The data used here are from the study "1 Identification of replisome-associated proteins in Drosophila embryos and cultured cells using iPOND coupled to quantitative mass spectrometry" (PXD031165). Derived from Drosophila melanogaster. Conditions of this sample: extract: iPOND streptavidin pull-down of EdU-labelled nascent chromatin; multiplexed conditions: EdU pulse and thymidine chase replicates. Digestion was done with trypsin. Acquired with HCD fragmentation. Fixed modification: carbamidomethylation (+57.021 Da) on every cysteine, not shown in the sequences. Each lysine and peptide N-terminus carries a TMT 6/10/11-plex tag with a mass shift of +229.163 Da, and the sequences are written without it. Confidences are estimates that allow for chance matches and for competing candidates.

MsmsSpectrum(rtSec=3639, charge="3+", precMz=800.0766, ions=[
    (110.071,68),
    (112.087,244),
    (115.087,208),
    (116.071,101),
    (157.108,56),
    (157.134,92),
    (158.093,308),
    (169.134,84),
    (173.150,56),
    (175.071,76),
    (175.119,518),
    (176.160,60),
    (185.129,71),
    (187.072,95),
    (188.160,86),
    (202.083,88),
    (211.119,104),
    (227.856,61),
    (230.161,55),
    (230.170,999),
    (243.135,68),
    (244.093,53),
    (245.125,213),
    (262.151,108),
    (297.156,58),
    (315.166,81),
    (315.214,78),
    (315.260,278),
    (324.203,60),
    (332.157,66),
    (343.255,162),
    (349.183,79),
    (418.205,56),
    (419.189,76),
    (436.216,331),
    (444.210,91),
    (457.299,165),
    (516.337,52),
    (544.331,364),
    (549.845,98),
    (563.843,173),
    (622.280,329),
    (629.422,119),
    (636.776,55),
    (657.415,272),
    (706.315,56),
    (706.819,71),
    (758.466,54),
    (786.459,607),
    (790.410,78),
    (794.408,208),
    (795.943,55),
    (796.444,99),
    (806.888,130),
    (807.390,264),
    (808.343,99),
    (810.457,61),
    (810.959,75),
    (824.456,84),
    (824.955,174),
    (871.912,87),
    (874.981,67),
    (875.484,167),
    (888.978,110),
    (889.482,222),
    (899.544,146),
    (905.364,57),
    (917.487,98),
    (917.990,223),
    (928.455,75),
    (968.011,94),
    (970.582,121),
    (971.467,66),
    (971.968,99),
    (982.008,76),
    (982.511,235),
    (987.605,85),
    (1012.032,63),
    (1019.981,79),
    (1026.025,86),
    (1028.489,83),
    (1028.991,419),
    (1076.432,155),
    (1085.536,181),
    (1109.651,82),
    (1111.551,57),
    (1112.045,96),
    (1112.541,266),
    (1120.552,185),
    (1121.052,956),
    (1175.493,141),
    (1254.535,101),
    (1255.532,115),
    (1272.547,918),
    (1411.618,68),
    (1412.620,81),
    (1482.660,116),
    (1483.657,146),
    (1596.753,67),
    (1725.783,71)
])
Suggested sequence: INSIELARPVD[-18.0106]GNGEGESSSR (probable, 85%)
Modified residues: dehydration on D11
Molecular formula: C96[13C]4H165N30[15N]O37
Precursor error: -0.3 ppm
Source protein: Large ribosomal subunit protein bL21m (mRpL21, Q9VVX4)
Organism: Drosophila melanogaster
Neutral mass: 2397.208 Da
Annotation:
- 112.087: imm R-NH3
- 157.108: y1-H2O
- 157.134: int LA-CO
- 158.093: y1-NH3
- 175.071: int SS
- 175.119: y1
- 185.129: int LA
- 187.072: int GE
- 202.083: int NS
- 230.170: whole tag
- 243.135: int IE
- 244.093: int GEG
- 245.125: y2-NH3
- 262.151: y2
- 297.156: int NSI-H2O
- 315.166: int NSI
- 315.260: a1
- 332.157: y3-NH3
- 343.255: b1
- 349.183: y3
- 418.205: y4-H2O
- 419.189: y4-NH3
- 436.216: y4
- 444.210: int NSIE
- 457.299: b2
- 516.337: a3
- 544.331: b3
- 563.843: b8++
- 622.280: y6
- 629.422: a4
- 636.776: y13++
- 657.415: b4
- 706.315: y14-NH3++
- 706.819: y14-NH3++ isotope
- 758.466: a5
- 786.459: b5
- 794.408: precursor-NH3+++
- 795.943: b13++
- 796.444: b13++ isotope
- 806.888: y16++
- 808.343: y8
- 824.456: b14++
- 888.978: b15++
- 889.482: b15++ isotope
- 899.544: b6
- 905.364: y9-NH3
- 917.487: b16++
- 970.582: b7
- 971.467: y19++
- 971.968: y19++ isotope
- 982.008: b17++
- 1019.981: y20-NH3++
- 1028.489: y20++
- 1076.432: y11
- 1109.651: b8-NH3
- 1175.493: y12
- 1254.535: y13-H2O
- 1255.532: y13-H2O isotope
- 1272.547: y13
- 1411.618: y14-NH3
- 1412.620: y14-NH3 isotope
- 1482.660: y15-NH3
- 1483.657: y15-NH3 isotope